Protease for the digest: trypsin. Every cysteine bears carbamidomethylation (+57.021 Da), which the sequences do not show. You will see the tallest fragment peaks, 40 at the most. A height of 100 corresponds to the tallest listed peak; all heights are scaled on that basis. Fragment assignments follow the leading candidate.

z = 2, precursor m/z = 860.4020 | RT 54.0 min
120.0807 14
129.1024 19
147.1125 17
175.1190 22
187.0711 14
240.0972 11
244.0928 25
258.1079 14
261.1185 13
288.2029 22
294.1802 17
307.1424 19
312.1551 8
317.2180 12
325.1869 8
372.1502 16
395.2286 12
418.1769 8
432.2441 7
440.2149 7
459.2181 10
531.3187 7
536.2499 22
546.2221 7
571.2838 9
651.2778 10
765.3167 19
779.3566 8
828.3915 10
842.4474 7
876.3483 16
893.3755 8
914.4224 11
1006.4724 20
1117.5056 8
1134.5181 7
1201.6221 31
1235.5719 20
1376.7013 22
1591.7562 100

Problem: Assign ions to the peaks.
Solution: y1 +K = 147.1125, y2 +C = 307.1424, y4 +TQ = 536.2499, y5 +D = 651.2778, y6 +N = 765.3167, y7 +Q = 893.3755, y9 +QL = 1134.5181, y10 +T = 1235.5719, b3 +GGE = 244.0928, b4 +Q = 372.1502, y1-H2O = 129.1024, y3-NH3 = 418.1769, y7-NH3 = 876.3483

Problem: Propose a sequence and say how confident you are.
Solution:
1. GGEQITQLQNDTQCK (0.99)

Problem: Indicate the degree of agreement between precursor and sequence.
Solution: Error in ppm: 0.0 (calculated m/z 860.4020).

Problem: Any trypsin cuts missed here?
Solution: Zero missed sites.